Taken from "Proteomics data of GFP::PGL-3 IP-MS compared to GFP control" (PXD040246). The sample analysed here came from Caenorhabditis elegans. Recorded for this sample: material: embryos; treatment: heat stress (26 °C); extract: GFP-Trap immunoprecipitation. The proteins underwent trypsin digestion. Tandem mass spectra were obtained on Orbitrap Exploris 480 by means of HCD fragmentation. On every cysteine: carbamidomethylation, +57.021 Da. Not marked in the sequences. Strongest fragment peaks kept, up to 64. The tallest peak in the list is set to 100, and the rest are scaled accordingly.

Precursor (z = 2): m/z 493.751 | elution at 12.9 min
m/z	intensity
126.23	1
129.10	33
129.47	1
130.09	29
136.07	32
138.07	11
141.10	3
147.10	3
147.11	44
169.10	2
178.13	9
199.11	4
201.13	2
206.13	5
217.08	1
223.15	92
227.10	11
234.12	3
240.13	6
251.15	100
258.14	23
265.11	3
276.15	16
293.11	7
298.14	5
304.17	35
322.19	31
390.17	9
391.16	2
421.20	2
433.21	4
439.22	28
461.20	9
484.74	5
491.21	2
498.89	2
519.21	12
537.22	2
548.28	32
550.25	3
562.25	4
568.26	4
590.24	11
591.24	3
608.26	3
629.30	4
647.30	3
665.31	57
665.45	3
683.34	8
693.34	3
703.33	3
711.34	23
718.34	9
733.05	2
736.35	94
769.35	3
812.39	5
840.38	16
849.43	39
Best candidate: HLAPEYEK
Assignment confidence: secure, 99%
Modified residues: none | Chemical formula: C45H67N11O14 | Theoretical neutral mass: 985.4869 Da | Share of listed intensity explained: 90% | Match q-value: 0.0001 | Taxon: Caenorhabditis elegans | Observed mass: 985.487 Da
Peak annotations: 129.10 [y1-H2O+], 130.09 [y1-NH3+], 136.07 [immonium Y], 141.10 [internal AP-CO], 147.11 [y1+], 169.10 [internal AP], 199.11 [internal PE-CO], 223.15 [a2+], 227.10 [internal PE], 251.15 [b2+], 258.14 [y2-H2O+], 265.11 [internal EY-CO], 276.15 [y2+], 293.11 [internal EY], 298.14 [internal APE], 304.17 [b3-H2O+], 322.19 [b3+], 390.17 [internal PEY], 421.20 [y3-H2O+], 439.22 [y3+], 461.20 [internal APEY], 484.74 [precursor-H2O++], 519.21 [internal PEYE], 548.28 [b5+], 550.25 [y4-H2O+], 568.26 [y4+], 647.30 [y5-H2O+], 665.31 [y5+], 683.34 [a6+], 693.34 [b6-H2O+], 711.34 [b6+], 718.34 [y6-H2O+], 736.35 [y6+], 812.39 [a7+], 840.38 [b7+], 849.43 [y7+]